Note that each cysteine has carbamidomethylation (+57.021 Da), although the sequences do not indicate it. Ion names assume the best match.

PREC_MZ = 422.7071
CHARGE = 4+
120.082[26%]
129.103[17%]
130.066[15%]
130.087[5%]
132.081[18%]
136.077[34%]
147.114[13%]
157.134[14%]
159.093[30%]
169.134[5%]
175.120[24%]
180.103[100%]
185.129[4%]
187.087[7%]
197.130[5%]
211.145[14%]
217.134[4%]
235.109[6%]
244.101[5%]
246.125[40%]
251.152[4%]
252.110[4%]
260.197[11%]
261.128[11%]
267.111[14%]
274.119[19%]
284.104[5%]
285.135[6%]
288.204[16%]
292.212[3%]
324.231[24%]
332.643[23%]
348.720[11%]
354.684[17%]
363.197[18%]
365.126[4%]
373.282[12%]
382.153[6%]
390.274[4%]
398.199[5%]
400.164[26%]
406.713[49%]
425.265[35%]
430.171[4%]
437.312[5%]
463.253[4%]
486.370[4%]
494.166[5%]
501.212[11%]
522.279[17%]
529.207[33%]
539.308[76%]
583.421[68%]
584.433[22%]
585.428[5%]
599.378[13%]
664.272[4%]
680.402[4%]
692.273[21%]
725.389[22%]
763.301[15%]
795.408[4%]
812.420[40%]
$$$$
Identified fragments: y1 (175.120), y2 (288.204), y3 (425.265), y4 (539.308), y5 (725.389), y5^2 (363.197), y6 (812.420), y6^2 (406.713), y7^2 (463.253), b3 (400.164), b4 (529.207), b5 (692.273), b6 (763.301), b6^2 (382.153), y4-17 (522.279), y5-17^2 (354.684), y6-17^2 (398.199), a2 (235.109), a4 (501.212), a5 (664.272), int AI-28 (157.134), int AI (185.129), int SW-28 (246.125), int HL (251.152), int NH (252.110), int HE (267.111), int SW (274.119), int FH (285.135), int HEY (430.171), F immonium (120.082), Y immonium (136.077), W immonium (159.093)
Peptide: DFHEYAISWNHLR, 99%
Mods: none
Chemical formula: C78H106N22O21
Precursor mass error: +5.3 ppm
Explained intensity: 59%
Backbone bonds with an ion: 10 of 12
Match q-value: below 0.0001
Observed mass: 1686.799 Da
Order not fixed by the main ion series: D1-H3

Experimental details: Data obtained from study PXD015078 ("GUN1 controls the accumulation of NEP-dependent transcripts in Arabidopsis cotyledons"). Species sampled: Arabidopsis thaliana. The proteins underwent trypsin digestion. The spectra were recorded on Q Exactive.